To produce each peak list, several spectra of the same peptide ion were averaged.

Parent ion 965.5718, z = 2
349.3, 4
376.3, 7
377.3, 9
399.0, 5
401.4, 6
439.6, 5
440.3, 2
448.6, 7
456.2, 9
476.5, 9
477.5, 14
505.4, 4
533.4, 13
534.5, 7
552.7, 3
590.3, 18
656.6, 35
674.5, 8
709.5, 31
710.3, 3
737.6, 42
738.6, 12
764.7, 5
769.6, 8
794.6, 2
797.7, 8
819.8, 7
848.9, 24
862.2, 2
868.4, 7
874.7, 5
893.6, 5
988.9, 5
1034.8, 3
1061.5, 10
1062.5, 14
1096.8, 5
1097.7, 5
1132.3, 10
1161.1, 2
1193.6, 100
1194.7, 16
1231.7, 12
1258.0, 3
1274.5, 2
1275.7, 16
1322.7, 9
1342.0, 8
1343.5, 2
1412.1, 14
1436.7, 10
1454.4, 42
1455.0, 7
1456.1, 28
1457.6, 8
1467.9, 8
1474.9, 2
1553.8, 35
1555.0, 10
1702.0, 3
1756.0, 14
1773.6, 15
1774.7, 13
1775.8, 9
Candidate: [TMT6plex]-FVGGFPEVVLSLPALR 99%
Modifications: a TMT 6/10/11-plex tag on the N-terminus | Monoisotopic mass: 1929.1291 Da | Matched intensity: 59% | Order taken from the database: E7-V8, S11-L12, P13-L15
Assignments: 349.3 -> a(1), 377.3 -> b(1), 456.2 -> y(4), 476.5 -> b(2), 505.4 -> a(3), 533.4 -> b(3), 590.3 -> b(4), 656.6 -> y(6), 709.5 -> a(5), 737.6 -> b(5), 738.6 -> b(5) iso1, 769.6 -> y(7), 868.4 -> y(8), 1062.5 -> b(8), 1096.8 -> y(10), 1193.6 -> y(11), 1194.7 -> y(11) iso1, 1322.7 -> y(12)-H2O, 1436.7 -> y(14)-H2O, 1454.4 -> y(14), 1474.9 -> b(12), 1553.8 -> y(15), 1756.0 -> b(15)

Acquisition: The sample material stems from Zea mays. The technique used to fragment the peptides was CID. Fragment masses are of low resolution, good to about 0.5 m/z.